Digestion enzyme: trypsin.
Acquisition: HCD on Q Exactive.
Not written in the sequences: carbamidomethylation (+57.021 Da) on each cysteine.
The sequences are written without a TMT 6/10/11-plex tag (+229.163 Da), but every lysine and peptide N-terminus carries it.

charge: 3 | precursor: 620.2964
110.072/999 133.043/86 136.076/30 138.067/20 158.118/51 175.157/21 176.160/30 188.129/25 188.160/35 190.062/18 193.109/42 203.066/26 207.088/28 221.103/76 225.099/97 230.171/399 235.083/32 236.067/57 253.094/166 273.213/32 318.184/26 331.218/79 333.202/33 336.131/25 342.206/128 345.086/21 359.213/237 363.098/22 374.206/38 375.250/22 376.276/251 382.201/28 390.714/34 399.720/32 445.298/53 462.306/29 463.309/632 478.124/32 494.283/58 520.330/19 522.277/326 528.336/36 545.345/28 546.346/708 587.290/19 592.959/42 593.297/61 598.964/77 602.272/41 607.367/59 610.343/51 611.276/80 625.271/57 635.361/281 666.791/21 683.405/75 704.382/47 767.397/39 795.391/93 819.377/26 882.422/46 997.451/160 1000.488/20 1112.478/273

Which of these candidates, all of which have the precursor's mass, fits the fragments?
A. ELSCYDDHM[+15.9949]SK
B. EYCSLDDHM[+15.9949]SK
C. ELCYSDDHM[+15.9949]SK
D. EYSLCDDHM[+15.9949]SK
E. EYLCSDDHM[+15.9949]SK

Candidate E, EYLCSDDHM[+15.9949]SK.

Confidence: confident
Fragment matches:
376.276: y1
463.309: y2
610.343: y3
374.206: y4++
359.213: b1
522.277: b2
635.361: b3
795.391: b4
882.422: b5
997.451: b6
1112.478: b7
625.271: b8++
445.298: y2-H2O
546.346: y3-CH4SO
683.405: y4-CH4SO
342.206: y4-CH4SO++
1000.488: y7-CH4SO
331.218: a1
494.283: a2
607.367: a3
767.397: a4
598.964: parent-CH4SO+++
203.066: int(SD)
225.099: int(DH-CO)
253.094: int(DH)
345.086: int(CSD-H2O)
363.098: int(CSD)
478.124: int(CSDD)
110.072: imm. H
133.043: imm. C(cam)
136.076: imm. Y
230.171: intact tag